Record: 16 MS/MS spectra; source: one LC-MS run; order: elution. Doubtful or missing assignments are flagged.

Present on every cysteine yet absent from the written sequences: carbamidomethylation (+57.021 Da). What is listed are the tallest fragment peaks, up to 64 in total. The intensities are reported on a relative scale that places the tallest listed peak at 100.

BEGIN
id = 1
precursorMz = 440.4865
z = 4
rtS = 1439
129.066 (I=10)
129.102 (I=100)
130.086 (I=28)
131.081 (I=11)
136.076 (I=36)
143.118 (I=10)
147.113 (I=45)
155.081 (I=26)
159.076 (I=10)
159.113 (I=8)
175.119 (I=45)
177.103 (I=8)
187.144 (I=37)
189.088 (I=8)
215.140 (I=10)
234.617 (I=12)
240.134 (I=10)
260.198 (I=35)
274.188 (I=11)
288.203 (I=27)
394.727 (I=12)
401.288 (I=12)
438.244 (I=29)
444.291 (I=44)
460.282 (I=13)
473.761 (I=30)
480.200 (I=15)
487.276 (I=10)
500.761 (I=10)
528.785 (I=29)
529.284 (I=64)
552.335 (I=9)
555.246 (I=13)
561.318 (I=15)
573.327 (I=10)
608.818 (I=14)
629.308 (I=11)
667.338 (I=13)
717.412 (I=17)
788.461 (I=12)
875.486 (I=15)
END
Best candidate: QKEEGLQASAEKAELK - good, 90%
Ion assignments: 129.10 (y1-H2O) | 130.09 (y1-NH3) | 131.08 (AS-CO internal) | 147.11 (y1) | 159.08 (AS internal) | 240.13 (b2-NH3) | 260.20 (y2) | 394.73 (y7++) | 438.24 (y8++) | 460.28 (y4) | 473.76 (y9++) | 528.79 (y10-H2O++) | 529.28 (y10-NH3++) | 555.25 (b5-NH3) | 667.34 (b6-H2O) | 717.41 (y6) | 788.46 (y7) | 875.49 (y8)

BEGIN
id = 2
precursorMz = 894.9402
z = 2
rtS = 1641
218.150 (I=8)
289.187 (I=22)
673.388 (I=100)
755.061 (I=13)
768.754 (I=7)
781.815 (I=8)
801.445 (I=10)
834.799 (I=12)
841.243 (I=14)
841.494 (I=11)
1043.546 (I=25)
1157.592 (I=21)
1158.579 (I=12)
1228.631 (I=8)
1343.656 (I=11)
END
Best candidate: LSSSADANGNAQPSSLAAK - good, 90%
Ion assignments: 218.15 (y2) | 289.19 (y3) | 673.39 (y7) | 801.45 (y8) | 1043.55 (y11) | 1157.59 (y12) | 1228.63 (y13) | 1343.66 (y14)

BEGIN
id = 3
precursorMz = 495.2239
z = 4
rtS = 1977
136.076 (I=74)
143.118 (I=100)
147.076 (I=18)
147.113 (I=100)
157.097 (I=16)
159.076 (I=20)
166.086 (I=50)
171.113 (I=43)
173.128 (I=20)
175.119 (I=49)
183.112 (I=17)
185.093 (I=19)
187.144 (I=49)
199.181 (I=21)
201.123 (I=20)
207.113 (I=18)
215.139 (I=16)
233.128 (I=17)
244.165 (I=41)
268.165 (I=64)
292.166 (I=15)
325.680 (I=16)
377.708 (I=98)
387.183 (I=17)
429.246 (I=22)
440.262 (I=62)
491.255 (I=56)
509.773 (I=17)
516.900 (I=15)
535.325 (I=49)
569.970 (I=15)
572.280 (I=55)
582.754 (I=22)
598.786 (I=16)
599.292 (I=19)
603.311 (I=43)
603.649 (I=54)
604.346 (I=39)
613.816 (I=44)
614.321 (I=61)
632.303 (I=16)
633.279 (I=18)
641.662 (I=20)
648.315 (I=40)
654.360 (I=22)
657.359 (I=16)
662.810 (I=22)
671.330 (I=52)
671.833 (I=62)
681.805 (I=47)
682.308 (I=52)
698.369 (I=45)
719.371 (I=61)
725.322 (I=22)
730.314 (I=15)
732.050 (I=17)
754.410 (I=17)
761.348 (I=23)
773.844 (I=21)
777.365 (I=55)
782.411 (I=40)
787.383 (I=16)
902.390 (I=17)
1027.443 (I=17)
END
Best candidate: M[Oxidation]NGLPSPTHSAHCSFYR - firm, 99%
Ion assignments: 136.08 (Y immonium) | 175.12 (y1) | 572.28 (y4) | 582.75 (y9++) | 633.28 (y10++) | 681.81 (y11++) | 682.31 (y11++ isotope) | 725.32 (y12++) | 773.84 (y13++) | 902.39 (b16++) | 1027.44 (y8)

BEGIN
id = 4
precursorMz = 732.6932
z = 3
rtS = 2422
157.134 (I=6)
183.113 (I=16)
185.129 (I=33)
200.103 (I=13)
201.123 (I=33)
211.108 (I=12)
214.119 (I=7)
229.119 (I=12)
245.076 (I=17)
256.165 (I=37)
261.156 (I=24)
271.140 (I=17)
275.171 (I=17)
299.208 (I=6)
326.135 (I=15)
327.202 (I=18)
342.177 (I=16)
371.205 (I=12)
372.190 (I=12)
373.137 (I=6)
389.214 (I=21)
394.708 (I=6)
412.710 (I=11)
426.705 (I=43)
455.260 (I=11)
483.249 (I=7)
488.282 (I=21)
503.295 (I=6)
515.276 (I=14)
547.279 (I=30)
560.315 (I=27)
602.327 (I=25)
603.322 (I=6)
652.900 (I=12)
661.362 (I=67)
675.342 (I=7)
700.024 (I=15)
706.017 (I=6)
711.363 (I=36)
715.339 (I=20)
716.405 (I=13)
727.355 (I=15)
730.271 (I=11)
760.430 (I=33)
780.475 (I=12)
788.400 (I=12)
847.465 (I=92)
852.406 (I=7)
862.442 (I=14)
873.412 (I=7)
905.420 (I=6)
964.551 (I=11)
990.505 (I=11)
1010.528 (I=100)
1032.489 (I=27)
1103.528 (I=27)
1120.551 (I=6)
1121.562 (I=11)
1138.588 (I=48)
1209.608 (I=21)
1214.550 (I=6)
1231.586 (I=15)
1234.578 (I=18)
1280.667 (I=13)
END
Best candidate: ELNALETSSSAMDMQISQIK - tentative, 40%
Ion assignments: 547.28 (y9++) | 847.47 (y7) | 1032.49 (b10) | 1103.53 (b11) | 1234.58 (b12)
Apparently also in the isolation window: IAAAQYSVTGSAVAR (2+), giving 185.13 (b2) | 256.17 (b3) | 327.20 (b4) | 503.30 (y5) | 560.32 (y6) | 661.36 (y7) | 1010.53 (y10) | 1138.59 (y11) | 1280.67 (y13)

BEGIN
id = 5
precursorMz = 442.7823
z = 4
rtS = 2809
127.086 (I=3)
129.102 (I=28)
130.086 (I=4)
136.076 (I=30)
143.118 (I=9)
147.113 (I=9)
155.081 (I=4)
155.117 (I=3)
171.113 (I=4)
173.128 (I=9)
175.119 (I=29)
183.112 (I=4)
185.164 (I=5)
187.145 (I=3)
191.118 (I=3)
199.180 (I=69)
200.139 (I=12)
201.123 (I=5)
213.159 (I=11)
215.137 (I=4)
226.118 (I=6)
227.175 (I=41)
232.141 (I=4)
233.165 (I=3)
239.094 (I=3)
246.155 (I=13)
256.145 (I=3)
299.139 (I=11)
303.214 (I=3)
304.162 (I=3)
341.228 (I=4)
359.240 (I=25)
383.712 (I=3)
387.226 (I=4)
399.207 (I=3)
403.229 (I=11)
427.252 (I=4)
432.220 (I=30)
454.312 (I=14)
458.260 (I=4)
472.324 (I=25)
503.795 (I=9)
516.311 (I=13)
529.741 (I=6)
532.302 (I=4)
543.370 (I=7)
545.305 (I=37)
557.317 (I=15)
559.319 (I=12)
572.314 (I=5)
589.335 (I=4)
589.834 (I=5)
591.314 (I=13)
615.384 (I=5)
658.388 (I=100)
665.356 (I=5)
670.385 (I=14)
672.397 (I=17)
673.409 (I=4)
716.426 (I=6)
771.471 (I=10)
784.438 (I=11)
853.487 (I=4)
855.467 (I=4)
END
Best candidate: ILLLCLCLILLRVR - good, 90%
Ion assignments: 175.12 (y1) | 199.18 (a2) | 227.18 (b2) | 543.37 (y4) | 658.39 (y10++) | 771.47 (y12++)

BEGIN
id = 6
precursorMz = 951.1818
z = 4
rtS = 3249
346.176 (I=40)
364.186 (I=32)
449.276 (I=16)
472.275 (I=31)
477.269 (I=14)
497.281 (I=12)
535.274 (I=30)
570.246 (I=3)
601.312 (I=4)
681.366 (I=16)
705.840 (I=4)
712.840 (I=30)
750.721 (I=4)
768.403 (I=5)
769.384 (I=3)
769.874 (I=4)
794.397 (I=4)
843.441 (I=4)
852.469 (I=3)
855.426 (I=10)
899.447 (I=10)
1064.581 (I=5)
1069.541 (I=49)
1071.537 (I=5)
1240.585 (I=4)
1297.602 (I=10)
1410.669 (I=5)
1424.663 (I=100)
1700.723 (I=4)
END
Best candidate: EVTKGPAESPDEGITTTEGEGECEQTPEELEPVEK - tentative, 60%
Ion assignments: 472.28 (y4) | 535.27 (y9++) | 601.31 (y5) | 705.84 (b14++) | 794.40 (b8-H2O) | 843.44 (y7) | 899.45 (b9) | 1069.54 (y9) | 1297.60 (b13) | 1410.67 (b14)
Apparently also in the isolation window: ISYIPDEEVSSPSPPQR (2+), giving 364.19 (b3) | 477.27 (b4) | 497.28 (y4) | 681.37 (y6) | 768.40 (y7) | 855.43 (y8) | 1424.66 (y13)

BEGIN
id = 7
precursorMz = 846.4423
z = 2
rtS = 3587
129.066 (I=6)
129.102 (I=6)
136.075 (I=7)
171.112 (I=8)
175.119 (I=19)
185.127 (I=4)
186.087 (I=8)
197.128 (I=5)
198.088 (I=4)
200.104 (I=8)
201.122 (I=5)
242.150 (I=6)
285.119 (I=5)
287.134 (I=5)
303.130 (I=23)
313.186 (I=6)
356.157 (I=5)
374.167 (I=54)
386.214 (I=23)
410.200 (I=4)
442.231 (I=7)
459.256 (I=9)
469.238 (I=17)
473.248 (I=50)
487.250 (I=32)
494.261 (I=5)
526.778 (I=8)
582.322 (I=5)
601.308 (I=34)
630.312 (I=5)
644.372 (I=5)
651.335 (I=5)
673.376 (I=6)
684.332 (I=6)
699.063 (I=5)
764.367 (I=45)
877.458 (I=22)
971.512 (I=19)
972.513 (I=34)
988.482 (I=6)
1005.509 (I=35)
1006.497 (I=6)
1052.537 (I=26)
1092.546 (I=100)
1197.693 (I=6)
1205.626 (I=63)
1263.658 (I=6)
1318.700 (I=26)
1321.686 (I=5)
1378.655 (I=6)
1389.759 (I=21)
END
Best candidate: SSQALLSQLYQSPNR - firm, 99%
Ion assignments: 136.08 (Y immonium) | 175.12 (y1) | 185.13 (AL internal) | 200.10 (QA internal) | 201.12 (LS internal) | 285.12 (b3-H2O) | 287.13 (SQA internal) | 303.13 (b3) | 356.16 (b4-H2O) | 374.17 (b4) | 386.21 (y3) | 459.26 (a5) | 469.24 (b5-H2O) | 473.25 (y4) | 487.25 (b5) | 582.32 (b6-H2O) | 601.31 (y5) | 764.37 (y6) | 877.46 (y7) | 988.48 (y8-NH3) | 1005.51 (y8) | 1092.55 (y9) | 1205.63 (y10) | 1318.70 (y11) | 1389.76 (y12)
Apparently also in the isolation window: IGAADYQPTEQDILR (2+), giving 171.11 (b2) | 242.15 (b3) | 313.19 (b4) | 644.37 (y5) | 971.51 (y8)

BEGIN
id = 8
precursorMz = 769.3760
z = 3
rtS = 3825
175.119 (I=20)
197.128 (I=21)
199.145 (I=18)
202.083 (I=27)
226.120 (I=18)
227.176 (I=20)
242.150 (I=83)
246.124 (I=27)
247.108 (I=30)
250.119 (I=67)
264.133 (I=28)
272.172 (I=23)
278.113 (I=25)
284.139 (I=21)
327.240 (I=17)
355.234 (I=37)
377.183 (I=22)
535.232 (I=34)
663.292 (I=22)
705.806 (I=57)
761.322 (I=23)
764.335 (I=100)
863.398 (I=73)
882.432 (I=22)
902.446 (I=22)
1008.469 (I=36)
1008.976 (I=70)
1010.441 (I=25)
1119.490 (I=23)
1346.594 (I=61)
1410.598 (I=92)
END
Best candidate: GALILSNVQPSDTM[Oxidation]VTQCEAR - good, 90%
Ion assignments: 175.12 (y1) | 202.08 (SN internal) | 226.12 (QP internal) | 227.18 (LI internal) | 242.15 (b3) | 327.24 (a4) | 355.23 (b4) | 535.23 (y4) | 663.29 (y5) | 705.81 (y12++) | 761.32 (y13-NH3++) | 764.34 (y6) | 863.40 (y7) | 1010.44 (y8) | 1346.59 (y12-CH4SO) | 1410.60 (y12)

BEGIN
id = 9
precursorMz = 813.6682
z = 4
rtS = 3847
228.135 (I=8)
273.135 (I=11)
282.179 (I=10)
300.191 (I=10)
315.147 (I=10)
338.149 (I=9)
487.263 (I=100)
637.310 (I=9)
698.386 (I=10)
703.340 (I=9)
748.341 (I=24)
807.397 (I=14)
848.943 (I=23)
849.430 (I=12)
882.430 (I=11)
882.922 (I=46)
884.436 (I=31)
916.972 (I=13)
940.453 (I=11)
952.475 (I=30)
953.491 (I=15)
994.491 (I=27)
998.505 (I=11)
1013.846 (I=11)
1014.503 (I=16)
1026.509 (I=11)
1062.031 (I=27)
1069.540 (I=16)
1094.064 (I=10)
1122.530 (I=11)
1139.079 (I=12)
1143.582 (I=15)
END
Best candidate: VLSVCSSNKPAIVEAGGM[Oxidation]QALGLHLTDPSQR - good, 90%
Ion assignments: 282.18 (b3-H2O) | 300.19 (b3) | 487.26 (y4) | 703.34 (y6) | 884.44 (y17++) | 940.45 (y18-NH3++) | 953.49 (y8) | 998.51 (y19++) | 1013.85 (y29+++) | 1026.51 (b30+++) | 1139.08 (y22++) | 1143.58 (b11)

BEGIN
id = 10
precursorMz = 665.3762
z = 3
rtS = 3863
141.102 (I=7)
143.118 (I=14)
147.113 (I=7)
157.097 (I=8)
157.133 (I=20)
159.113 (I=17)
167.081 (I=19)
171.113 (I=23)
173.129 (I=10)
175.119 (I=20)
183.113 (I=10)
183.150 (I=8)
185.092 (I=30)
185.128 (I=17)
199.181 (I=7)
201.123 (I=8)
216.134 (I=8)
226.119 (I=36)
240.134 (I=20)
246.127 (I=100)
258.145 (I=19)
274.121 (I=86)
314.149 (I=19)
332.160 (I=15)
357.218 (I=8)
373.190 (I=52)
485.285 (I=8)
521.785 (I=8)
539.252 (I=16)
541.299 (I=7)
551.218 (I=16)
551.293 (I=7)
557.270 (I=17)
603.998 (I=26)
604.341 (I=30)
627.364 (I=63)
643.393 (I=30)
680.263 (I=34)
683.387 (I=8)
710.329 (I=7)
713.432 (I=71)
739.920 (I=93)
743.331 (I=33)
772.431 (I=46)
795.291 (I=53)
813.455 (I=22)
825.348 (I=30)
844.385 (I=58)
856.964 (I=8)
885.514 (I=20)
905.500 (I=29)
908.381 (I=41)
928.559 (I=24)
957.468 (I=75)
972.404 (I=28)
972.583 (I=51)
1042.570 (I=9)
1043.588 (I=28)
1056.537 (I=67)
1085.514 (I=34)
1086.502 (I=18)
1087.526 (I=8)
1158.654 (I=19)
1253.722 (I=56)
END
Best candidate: IAPSFPQPLDSKPLLSQR - firm, 99%
Ion assignments: 157.13 (a2) | 175.12 (y1) | 185.13 (b2) | 314.15 (PSF-H2O internal) | 332.16 (PSF internal) | 357.22 (y6++) | 373.19 (FPQ internal) | 485.29 (y4-H2O) | 541.30 (PLDSK internal) | 557.27 (PSFPQ internal) | 604.00 (y16+++) | 627.36 (y11++) | 713.43 (y6) | 739.92 (y13++) | 813.46 (y14++) | 856.96 (y15++) | 905.50 (y16++) | 928.56 (y8) | 1043.59 (y9) | 1253.72 (y11)
Apparently also in the isolation window: FRYQDDFLLDESECR (3+), giving 680.26 (y5) | 710.33 (b5) | 795.29 (y6) | 825.35 (b6) | 908.38 (y7)

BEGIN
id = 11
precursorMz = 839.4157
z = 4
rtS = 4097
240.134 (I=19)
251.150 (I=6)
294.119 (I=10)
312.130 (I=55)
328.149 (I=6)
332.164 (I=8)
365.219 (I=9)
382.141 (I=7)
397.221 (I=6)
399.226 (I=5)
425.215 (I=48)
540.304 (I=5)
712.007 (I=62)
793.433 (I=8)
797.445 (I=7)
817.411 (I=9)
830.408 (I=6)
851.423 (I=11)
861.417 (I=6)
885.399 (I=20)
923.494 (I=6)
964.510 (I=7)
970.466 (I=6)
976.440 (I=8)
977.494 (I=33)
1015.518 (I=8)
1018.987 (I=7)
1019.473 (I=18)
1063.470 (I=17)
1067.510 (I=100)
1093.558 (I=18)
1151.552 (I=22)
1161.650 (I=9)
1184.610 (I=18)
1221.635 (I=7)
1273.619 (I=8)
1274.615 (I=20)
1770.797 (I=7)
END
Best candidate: SSHLPTEVIEKPPAVPVSFEFSDAKDENER - good, 90%
Ion assignments: 251.15 (HL internal) | 294.12 (b3-H2O) | 312.13 (b3) | 328.15 (PTE internal) | 365.22 (PPAV internal) | 397.22 (a4) | 425.22 (b4) | 540.30 (PTEVI internal) | 712.01 (y19+++) | 793.43 (b15++) | 851.42 (b8) | 861.42 (y7) | 885.40 (y15++) | 964.51 (b9) | 970.47 (y17++) | 976.44 (y8) | 977.49 (y26+++) | 1018.99 (y18++) | 1063.47 (y9) | 1067.51 (y19++) | 1093.56 (b10) | 1221.64 (b11) | 1274.62 (b24-NH3++)

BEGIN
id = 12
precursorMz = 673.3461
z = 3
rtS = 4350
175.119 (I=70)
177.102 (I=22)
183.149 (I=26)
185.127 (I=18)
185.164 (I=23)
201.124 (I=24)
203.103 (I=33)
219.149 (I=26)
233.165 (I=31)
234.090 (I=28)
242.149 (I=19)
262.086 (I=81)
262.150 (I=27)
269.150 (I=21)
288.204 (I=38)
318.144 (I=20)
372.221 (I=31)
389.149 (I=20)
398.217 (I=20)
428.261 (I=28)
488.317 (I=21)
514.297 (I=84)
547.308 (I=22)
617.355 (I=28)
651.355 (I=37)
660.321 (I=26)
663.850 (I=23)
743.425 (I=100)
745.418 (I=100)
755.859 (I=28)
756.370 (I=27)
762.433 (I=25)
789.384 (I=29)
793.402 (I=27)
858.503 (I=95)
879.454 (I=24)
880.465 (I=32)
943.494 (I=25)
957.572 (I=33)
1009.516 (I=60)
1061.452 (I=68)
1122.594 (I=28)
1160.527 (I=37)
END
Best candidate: KACPCASSAQVLQELLSR - good, 90%
Ion assignments: 175.12 (y1) | 262.15 (y2) | 488.32 (y4) | 617.36 (y5) | 745.42 (y6) | 858.50 (y7) | 957.57 (y8) | 1009.52 (p++) | 1061.45 (b10) | 1160.53 (b11)
Apparently also in the isolation window: TCFVDCLIEQTHPEIR (3+), giving 262.09 (b2) | 288.20 (y2) | 514.30 (y4) | 651.36 (y5) | 880.47 (y7) | 1122.59 (y9)

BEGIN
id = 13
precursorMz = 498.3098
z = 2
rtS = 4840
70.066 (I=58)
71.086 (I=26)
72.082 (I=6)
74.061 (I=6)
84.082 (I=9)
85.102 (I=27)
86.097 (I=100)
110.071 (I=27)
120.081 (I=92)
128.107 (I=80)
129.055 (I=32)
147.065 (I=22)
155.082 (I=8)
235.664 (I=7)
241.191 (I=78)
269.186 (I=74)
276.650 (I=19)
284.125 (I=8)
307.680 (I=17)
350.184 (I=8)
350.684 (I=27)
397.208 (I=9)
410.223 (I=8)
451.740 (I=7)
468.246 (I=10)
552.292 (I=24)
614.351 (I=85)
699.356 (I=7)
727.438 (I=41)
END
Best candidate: GPQILGVRR - tentative, 60%
Ion assignments: 70.07 (P immonium) | 72.08 (V immonium) | 86.10 (L/I immonium) | 155.08 (b2)

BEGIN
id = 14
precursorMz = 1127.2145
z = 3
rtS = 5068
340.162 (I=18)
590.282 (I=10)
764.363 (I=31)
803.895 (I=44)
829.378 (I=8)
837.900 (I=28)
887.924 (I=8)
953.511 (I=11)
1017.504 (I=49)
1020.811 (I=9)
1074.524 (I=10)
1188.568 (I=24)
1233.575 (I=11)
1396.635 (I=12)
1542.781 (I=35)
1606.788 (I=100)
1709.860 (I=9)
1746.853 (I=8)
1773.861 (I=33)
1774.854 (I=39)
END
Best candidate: SSSGM[Oxidation]PIRIENPNQFVPLYTDPQEVLEM[Oxidation]R - good, 90%
Ion assignments: 340.16 (PNQ internal) | 590.28 (PLYTD internal) | 764.36 (b14++) | 803.90 (y13++) | 829.38 (b15-NH3++) | 837.90 (b15++) | 953.51 (y8-CH4SO) | 1017.50 (y8) | 1074.52 (b10) | 1188.57 (b11) | 1233.58 (y10) | 1396.64 (y11) | 1542.78 (y13-CH4SO) | 1606.79 (y13) | 1709.86 (b16-CH4SO) | 1773.86 (b16) | 1774.85 (b16 isotope)

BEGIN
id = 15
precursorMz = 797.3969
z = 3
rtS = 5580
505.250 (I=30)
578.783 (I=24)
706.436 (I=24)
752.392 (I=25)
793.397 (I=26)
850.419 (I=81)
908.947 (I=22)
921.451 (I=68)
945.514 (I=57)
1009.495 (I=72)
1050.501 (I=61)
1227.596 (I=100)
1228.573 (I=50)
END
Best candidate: [Gln->pyro-Glu]-QLRELEEQFALEAGGYQAGAAR - good, 90%
Ion assignments: 505.25 (b8++) | 578.78 (b9++) | 752.39 (b6) | 793.40 (y8) | 850.42 (y9) | 921.45 (y10) | 1009.50 (b8) | 1050.50 (y11) | 1227.60 (b10)

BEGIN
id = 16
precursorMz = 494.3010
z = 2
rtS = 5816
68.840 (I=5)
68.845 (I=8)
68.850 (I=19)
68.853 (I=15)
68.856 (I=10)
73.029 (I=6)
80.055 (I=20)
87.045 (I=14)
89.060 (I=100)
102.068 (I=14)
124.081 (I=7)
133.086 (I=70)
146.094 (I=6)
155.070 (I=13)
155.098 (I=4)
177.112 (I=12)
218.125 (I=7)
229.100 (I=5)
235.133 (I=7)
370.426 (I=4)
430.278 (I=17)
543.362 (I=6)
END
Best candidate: SQKTVGLVR - tentative, 60%
Ion assignments: 543.36 (y5)

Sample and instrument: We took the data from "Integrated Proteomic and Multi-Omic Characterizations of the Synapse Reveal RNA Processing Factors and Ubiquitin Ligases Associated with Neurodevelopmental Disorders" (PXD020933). The study covers Homo sapiens and Mus musculus. Sample details: material: fetal cortex; time: third trimester; extract: postsynaptic density fraction. Peptides were produced with trypsin as the protease. Which instrument and fragmentation? Q Exactive and HCD.